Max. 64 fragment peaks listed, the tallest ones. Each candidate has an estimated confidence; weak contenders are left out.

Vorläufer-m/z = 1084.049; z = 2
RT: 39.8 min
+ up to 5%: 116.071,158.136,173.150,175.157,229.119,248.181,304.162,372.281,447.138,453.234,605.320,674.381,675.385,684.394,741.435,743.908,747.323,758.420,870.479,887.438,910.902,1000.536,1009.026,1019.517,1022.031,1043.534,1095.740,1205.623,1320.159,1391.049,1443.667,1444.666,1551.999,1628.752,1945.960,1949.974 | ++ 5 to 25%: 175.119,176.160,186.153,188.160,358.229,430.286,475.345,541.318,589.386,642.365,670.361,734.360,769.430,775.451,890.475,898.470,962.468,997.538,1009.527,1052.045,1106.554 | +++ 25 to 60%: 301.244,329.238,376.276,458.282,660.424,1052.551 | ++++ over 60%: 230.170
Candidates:
1. (+229.16)-VEM(+15.99)EVEVSEDDANVK(+229.16) (confidence 99%)
Calculated mass: 2166.0768 Da
Cleavages seen: 13 of 14
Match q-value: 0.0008
Neutral mass: 2166.083 Da
Marked peaks:
229.119	EV internal
230.170	tag ion
301.244	a1
329.238	b1
376.276	y1
430.286	a2
447.138	SEDD internal
458.282	b2
475.345	y2
541.318	b3-CH4SO
589.386	y3
605.320	b3
660.424	y4
670.361	b4-CH4SO
734.360	b4
758.420	y5-NH3
769.430	b5-CH4SO
775.451	y5
890.475	y6
898.470	b6-CH4SO
962.468	b6
997.538	b7-CH4SO
1019.517	y7
1043.534	b7-H2O
1052.045	prec-CH4SO²⁺
1052.551	prec-CH4SO²⁺ M+1
1106.554	y8
1205.623	y9
1443.667	b11-CH4SO
1444.666	b11-CH4SO M+1
1628.752	b13-CH4SO

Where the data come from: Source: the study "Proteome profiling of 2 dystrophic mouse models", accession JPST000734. The sample originates from Mus musculus. Proteins were digested with trypsin. The fragmentation method was HCD, and the measurements were made on Q Exactive.